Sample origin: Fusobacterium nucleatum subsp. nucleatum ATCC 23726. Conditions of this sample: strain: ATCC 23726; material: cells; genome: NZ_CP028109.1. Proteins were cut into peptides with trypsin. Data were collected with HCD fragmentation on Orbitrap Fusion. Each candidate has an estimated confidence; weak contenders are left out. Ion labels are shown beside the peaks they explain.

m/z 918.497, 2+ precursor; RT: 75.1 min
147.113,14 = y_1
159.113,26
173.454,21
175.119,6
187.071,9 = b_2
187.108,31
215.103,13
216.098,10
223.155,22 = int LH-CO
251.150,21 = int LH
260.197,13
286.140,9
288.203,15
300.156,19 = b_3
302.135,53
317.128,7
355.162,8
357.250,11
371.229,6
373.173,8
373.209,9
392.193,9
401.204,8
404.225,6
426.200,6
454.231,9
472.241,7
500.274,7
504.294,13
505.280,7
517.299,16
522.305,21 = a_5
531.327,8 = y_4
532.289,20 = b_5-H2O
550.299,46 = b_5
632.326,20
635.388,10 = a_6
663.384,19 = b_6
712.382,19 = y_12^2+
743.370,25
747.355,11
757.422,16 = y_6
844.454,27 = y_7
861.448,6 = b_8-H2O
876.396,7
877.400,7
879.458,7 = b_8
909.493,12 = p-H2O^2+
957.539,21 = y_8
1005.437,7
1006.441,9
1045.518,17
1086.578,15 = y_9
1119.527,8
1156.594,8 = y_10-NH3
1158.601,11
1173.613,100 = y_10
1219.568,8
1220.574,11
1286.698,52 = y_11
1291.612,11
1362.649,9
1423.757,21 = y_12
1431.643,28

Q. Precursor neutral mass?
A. 1834.979 Da; that is (m/z − 1.00728) times 2.

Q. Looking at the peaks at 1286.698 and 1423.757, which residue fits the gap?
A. The gap amounts to 137.059; the matching residue is histidine (H) at residue mass 137.059.

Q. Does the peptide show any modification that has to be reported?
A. No modifications to list.

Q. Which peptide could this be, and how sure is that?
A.
  EGLLHISEISPERVEK (very high)

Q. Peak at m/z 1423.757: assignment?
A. The peak at m/z 1423.757 is y_12: the last 12 residues (HISEISPERVEK), charge 1+.

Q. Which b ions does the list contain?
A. b2, b3, b5, b6 and b8.

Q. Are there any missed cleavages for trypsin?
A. It contains 1, located after R13.